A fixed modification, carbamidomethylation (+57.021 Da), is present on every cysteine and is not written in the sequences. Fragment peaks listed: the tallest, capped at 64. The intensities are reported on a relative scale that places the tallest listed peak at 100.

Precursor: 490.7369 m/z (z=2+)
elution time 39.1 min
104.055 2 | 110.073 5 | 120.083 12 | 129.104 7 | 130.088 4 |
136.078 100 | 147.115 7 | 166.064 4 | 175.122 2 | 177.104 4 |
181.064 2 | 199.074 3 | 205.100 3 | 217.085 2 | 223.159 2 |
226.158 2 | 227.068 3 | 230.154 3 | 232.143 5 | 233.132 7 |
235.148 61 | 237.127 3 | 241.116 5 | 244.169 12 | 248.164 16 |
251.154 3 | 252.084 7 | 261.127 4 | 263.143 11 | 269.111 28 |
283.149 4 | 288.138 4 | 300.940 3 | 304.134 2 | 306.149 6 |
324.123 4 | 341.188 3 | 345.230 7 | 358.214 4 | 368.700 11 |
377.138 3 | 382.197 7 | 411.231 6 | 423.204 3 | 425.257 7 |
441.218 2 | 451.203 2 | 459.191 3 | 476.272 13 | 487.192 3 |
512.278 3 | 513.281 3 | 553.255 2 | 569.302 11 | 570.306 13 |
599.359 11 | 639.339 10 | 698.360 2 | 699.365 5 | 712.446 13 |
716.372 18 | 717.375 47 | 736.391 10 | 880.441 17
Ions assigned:
  175.122 y1
  232.143 y2
  345.230 y3
  476.272 y4
  639.339 y5
  736.391 y6
  368.700 y6²⁺
  227.068 b2-H2O
  324.123 b3-H2O
  487.192 b4-H2O
  217.085 a2
  104.055 imm(M)
  136.078 imm(Y)
Top candidate: EDPYMLGR
Probability correct: 99%
Chemical formula: C42H65N11O14S; Calculated mass: 979.4433 Da; Cleavages seen: 6 of 7; Protein: Phosphopentomutase (deoB, A0A1D2KBN2); Taxon: Brochothrix thermosphacta; Observed mass: 979.459 Da; Order not fixed by the main ion series: E1-D2

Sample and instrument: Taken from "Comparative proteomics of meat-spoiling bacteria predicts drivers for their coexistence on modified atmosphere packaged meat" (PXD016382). Sample conditions: material: bacterial cells; medium: meat simulation medium; time: exponential growth phase. The digest was prepared with trypsin. Precursors were fragmented using HCD; instrument: Q Exactive HF-X.